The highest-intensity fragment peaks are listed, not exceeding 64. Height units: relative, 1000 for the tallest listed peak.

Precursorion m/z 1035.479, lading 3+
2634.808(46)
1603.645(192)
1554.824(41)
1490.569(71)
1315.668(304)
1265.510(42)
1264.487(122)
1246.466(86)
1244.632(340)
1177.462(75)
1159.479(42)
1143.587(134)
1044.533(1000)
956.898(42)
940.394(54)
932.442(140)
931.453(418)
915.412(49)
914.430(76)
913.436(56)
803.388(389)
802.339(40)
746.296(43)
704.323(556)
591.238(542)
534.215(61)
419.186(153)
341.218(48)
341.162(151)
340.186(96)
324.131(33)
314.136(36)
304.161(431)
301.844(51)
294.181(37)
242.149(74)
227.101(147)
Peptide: GDVSM[Oxidation]GDNHTFSPEIWATVLQVIGDDER (prob. 99%)
Modifications: oxidation on M5
Elemental formula: C133H202N36O48S
Explained intensity: 88%
Bonds covered: 15 of 27
Protein match: Heme haloperoxidase family profile domain-containing protein (SMACR_05111, A0A8S8ZRH4)
Location: 135-162
Protein's organism: Sordaria macrospora
Residues whose order the peaks leave open: G1-F11, P13-E14, E27-R28
Explained peaks: 304.161 y_2, 419.186 y_3, 534.215 y_4, 591.238 y_5, 704.323 y_6, 803.388 y_7, 931.453 y_8, 1044.533 y_9, 1143.587 y_10, 1244.632 y_11, 1315.668 y_12, 1177.462 b_11, 1264.487 b_12, 1490.569 b_14, 1603.645 b_15, 802.339 b_15++, 913.436 y_8-H2O, 914.430 y_8-NH3, 1246.466 b_12-H2O, 227.101 PE internal, 242.149 LQ internal, 314.136 SPE internal, 340.186 PEI internal, 341.218 VLQ internal

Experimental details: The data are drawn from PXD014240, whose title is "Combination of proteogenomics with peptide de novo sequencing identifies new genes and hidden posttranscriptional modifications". Origin (species): Sordaria macrospora. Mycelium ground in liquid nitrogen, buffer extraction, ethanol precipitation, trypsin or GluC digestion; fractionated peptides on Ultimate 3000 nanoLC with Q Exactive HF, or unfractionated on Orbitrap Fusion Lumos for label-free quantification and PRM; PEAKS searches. Sample details: strain: R19027 (wild type); genotype: wild type; genome: PRJNA391581; material: mycelium; time: 7 days; medium: BMM liquid medium; method: trypsin digestion, pH 8. The proteins had been digested by trypsin.